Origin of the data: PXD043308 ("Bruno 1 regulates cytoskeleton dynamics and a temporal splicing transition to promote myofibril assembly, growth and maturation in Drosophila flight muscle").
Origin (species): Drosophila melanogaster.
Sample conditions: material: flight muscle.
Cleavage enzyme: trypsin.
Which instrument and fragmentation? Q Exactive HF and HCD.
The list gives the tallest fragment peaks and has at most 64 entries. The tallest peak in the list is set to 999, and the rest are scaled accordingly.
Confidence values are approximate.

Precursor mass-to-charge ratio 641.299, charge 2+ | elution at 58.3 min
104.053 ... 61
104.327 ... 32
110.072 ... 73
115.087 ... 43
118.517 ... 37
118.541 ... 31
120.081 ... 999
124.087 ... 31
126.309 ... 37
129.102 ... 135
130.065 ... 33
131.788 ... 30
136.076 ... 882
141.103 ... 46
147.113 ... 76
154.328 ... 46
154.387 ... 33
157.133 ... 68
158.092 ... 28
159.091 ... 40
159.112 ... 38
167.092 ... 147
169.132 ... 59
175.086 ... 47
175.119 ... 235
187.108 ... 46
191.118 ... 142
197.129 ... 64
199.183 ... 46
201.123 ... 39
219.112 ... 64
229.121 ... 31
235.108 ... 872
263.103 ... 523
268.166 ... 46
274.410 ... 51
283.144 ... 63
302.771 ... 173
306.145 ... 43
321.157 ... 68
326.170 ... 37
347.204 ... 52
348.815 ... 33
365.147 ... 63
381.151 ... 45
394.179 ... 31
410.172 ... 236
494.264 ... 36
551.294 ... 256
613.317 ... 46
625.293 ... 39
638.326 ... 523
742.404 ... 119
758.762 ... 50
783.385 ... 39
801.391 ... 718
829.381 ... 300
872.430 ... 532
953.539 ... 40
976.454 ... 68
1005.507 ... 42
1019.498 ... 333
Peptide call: DFFAYSGGVYR
ID confidence: almost certain, 99%
Molecular formula: C61H80N14O17 | Theoretical neutral mass: 1280.5826 Da | Matched intensity: 71% | Backbone bonds with an ion: 6 of 10 | Protein match: RE01730p (Swim, Q7JWQ7) | Measured neutral mass: 1280.583 Da | Order taken from the database: D1-F2, G7-Y10
Peak assignments:
* 120.081 = imm. F
* 136.076 = imm. Y
* 158.092 = y1-NH3
* 175.119 = y1
* 191.118 = internal-FA-CO
* 219.112 = internal-FA
* 235.108 = a2
* 263.103 = b2
* 321.157 = y2-NH3
* 365.147 = internal-YSGG
* 410.172 = b3
* 551.294 = y5
* 638.326 = y6
* 783.385 = y7-H2O
* 801.391 = y7
* 872.430 = y8
* 1019.498 = y9